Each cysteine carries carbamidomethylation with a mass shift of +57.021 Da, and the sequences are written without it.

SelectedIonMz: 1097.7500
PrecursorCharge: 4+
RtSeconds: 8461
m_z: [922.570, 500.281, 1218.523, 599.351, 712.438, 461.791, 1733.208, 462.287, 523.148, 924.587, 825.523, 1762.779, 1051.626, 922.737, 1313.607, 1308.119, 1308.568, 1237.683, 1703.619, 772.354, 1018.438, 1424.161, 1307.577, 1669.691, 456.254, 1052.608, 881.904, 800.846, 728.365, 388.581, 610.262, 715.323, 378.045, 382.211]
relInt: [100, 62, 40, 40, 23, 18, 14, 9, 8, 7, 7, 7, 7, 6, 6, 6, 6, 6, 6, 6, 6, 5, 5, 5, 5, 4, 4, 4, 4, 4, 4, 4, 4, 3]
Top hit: VRAEGQSCESNPNLGYPCNHVMLSCCEGEEPLIVPEVR via the M+1 peak (prob. 90%)
Intensity explained: 78% | Protein: Fibulin-2 (FBLN2, P98095) | Protein positions: 528-565 | Protein's organism: Homo sapiens | Observed mass: 4386.971 Da (M+1 peak)
What each peak is:
ion	m/z
internal PNLG	382.211
b4	456.254
y8^2	461.791
y4	500.281
y5	599.351
y6	712.438
b13^2	715.323
b7	728.365
y7	825.523
b16^2	881.904
y8	922.570
y9	1051.626
b11	1218.523
y11	1237.683
b23^2	1307.577
b30^2	1733.208
b16	1762.779

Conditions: This sample is of Homo sapiens origin. Sequential extraction of vein tissue: 0.5 M NaCl, 0.08% SDS, 4 M guanidine hydrochloride; in-solution tryptic digest; nanoLC-MS/MS on Q Exactive Plus, data-dependent acquisition. Experimental condition: material: saphenous vein tissue; clinical group: varicose vein; extract: 4 M guanidine hydrochloride extract. Digestion: trypsin. Acquired with HCD fragmentation.